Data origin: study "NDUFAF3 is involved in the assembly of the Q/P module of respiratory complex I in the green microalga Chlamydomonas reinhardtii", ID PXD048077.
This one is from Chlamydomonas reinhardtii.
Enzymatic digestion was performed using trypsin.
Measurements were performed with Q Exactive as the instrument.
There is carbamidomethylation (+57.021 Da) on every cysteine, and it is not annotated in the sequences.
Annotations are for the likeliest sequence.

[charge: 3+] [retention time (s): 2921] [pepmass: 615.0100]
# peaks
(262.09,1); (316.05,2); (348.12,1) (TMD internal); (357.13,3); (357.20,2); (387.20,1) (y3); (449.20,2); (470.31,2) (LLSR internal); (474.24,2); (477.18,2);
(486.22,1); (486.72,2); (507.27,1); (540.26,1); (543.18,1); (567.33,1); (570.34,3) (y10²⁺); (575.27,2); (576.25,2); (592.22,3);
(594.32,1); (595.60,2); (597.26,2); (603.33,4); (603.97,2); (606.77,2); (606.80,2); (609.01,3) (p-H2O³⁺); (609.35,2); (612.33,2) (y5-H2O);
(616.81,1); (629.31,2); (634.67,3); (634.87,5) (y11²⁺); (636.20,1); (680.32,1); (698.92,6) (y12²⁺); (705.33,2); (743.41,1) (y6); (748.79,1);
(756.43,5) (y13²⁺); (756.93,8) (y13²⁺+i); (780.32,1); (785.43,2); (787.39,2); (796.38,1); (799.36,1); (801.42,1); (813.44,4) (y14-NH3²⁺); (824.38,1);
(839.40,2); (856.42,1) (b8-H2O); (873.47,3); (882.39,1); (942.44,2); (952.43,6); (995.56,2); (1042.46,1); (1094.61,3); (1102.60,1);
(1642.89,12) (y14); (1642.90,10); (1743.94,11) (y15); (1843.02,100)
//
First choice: VTMDKEGLLLLSRPDR, secure
Modified residues: none
Calculated mass: 1842.0033 Da
Error: +2.6 ppm
Intensity explained: 25%
Backbone bonds with an ion: 8 of 15
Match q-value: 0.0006
Source protein: Inter-alpha-trypsin inhibitor heavy chain H4 (ITIH4, Q3T052)
Residues: 813-828
Organism: Bos taurus
Order not shown by the fragments: G7-L10, L11-R13, P14-R16